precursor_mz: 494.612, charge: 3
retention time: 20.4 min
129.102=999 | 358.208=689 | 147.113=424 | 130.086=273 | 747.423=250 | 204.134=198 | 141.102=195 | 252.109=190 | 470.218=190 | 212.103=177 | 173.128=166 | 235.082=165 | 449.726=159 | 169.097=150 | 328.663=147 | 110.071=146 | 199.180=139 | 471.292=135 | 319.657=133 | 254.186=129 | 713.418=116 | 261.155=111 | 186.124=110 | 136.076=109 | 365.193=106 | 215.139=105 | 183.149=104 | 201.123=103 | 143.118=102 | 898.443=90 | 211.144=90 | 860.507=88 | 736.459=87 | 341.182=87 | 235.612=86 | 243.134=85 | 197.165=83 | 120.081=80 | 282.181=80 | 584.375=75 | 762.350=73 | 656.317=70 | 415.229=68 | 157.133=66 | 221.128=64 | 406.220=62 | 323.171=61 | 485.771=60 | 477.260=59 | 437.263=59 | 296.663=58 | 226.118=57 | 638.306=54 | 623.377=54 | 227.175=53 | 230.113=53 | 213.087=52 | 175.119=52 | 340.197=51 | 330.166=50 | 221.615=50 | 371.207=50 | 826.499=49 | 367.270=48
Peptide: [Carbamidomethyl]-KM[Oxidation]HVSIEILPNK [75%]; K[Carbamidomethyl]M[Oxidation]HVSIEILPNK [10%]
Too few site-determining ions to place the modification firmly.
Annotated peaks for the first candidate: 147.113 [y1]; 261.155 [y2]; 358.208 [y3]; 471.292 [y4]; 584.375 [y5]; 713.418 [y6]; 826.499 [y7]; 186.124 [b1]; 470.218 [b3]; 235.612 [b3(2+)]; 656.317 [b5]; 328.663 [b5(2+)]; 898.443 [b7]; 449.726 [b7(2+)]; 129.102 [y1-H2O]; 130.086 [y1-NH3]; 340.197 [y3-H2O]; 341.182 [y3-NH3]; 406.220 [b3-CH4SO]; 638.306 [b5-H2O]; 319.657 [b5-H2O(2+)]; 330.166 [internal-SIE]; 110.071 [imm(H)]

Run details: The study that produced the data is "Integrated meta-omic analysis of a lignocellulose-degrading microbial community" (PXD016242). Sample details: organism: SEM1b microbial consortium (Ruminiclostridium thermocellum, Coprothermobacter proteolyticus, Methanothermobacter thermautotrophicus and others); material: cells from culture; medium: spruce cellulose medium; time: 23 h. The proteins were cleaved with trypsin. MS2 spectra: HCD, acquired on Q Exactive.